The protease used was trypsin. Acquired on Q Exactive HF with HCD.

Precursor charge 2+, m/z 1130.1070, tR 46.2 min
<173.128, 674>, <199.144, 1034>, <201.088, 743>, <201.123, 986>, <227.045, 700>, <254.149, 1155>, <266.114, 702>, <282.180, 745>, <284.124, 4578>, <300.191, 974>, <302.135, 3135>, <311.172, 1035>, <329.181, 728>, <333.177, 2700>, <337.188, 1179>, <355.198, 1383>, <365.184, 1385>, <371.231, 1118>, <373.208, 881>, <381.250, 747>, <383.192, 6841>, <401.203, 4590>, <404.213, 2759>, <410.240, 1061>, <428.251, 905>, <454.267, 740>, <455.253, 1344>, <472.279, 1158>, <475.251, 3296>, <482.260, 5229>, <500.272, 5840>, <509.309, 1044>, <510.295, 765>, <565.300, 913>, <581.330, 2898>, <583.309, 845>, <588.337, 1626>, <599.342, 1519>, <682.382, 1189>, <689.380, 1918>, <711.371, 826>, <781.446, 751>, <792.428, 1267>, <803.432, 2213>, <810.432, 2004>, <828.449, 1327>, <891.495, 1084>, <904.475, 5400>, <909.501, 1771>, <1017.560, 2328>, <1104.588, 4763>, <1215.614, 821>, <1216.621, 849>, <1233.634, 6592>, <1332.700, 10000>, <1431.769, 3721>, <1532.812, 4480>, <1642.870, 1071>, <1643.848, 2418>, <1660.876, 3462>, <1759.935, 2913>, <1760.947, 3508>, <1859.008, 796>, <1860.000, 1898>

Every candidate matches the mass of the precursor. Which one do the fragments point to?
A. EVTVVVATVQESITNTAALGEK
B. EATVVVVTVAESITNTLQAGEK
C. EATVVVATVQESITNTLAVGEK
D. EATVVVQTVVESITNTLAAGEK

D fits best. Matched b and y ions: 8 for A, 10 for B, 10 for C and 22 for D.

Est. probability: 0.99
Peaks accounted for: 173.128: int. TV-28, 199.144: int. VV, 201.088: b2, 201.123: int. TV, 282.180: int. TVV-18, 284.124: b3-18, 300.191: int. TVV, 302.135: b3, 311.172: int. VQT-18, 329.181: int. VQT, 333.177: y3, 371.231: int. ATVV, 373.208: a4, 383.192: b4-18, 401.203: b4, 404.213: y4, 428.251: int. VVQT, 472.279: a5, 475.251: y5, 482.260: b5-18, 500.272: b5, 581.330: b6-18, 588.337: y6, 599.342: b6, 689.380: y7, 803.432: y8, 810.432: b8-18, 828.449: b8, 904.475: y9, 909.501: b9-18, 1017.560: y10, 1104.588: y11, 1215.614: y12-18, 1216.621: y12-17, 1233.634: y12, 1332.700: y13, 1431.769: y14, 1532.812: y15, 1642.870: y16-18, 1643.848: y16-17, 1660.876: y16, 1759.935: y17, 1760.947: y17 M+1, 1859.008: y18